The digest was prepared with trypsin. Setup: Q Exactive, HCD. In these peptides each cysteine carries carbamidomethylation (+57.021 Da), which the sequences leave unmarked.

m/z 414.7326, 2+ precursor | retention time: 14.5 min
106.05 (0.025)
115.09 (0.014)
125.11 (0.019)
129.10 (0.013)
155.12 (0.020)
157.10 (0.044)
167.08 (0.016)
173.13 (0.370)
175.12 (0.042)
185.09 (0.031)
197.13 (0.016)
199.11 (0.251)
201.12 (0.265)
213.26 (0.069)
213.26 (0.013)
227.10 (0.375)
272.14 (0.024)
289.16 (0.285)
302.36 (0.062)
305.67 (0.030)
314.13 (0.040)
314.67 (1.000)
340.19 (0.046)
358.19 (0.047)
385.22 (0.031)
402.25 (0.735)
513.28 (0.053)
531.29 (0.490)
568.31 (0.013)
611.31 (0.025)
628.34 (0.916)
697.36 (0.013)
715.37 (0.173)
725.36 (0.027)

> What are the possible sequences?
#1 ISPEIGGR, 99%

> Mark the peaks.
175.12: y1, 289.16: y3, 402.25: y4, 531.29: y5, 628.34: y6, 314.67: y6^2+, 715.37: y7, 358.19: y7^2+, 201.12: b2, 272.14: y3-17, 385.22: y4-17, 513.28: y5-18, 611.31: y6-17, 305.67: y6-18^2+, 697.36: y7-18, 173.13: a2, 157.10: int SP-28, 167.08: int SP-18, 185.09: int SP, 199.11: int PE-28, 227.10: int PE, 314.13: int SPE, 340.19: int PEI

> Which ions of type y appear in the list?
y1, y3, y4, y5, y6 and y7.

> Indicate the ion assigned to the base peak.
Assignment for m/z 314.67: y6^2+, i.e. the last 6 residues (PEIGGR), charge 2+.